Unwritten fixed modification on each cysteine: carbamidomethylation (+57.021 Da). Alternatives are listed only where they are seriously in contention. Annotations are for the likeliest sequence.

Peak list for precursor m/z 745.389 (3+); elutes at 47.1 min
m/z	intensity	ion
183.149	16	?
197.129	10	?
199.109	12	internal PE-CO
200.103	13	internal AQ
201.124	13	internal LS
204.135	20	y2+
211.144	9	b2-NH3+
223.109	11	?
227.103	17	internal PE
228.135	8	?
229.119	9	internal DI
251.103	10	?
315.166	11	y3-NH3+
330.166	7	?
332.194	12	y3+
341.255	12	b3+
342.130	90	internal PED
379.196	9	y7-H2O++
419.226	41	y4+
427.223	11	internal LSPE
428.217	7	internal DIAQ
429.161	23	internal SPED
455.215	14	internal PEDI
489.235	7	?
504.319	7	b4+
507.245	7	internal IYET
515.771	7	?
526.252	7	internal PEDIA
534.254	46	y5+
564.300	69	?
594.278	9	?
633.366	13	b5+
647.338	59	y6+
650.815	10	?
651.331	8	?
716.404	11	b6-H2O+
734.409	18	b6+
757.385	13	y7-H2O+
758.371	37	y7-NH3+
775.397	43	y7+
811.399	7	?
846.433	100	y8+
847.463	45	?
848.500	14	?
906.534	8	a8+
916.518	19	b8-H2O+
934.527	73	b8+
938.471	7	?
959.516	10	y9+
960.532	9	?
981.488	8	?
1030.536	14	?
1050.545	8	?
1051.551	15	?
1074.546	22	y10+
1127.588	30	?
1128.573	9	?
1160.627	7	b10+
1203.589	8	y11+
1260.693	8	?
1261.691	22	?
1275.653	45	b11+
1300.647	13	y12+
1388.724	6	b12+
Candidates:
  KVIYETLSPEDIAQLDSQGK 99%
Share of listed intensity explained: 71%; Bonds covered: 15 of 19; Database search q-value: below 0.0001; Taxon: Gibberella zeae; Measured neutral mass: 2233.145 Da

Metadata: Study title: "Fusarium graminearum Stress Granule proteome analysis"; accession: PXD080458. Biological source: Fusarium graminearum. The sample: extract: stress granule-enriched fraction. The digest was prepared with trypsin. Tandem mass spectra were obtained on Q Exactive.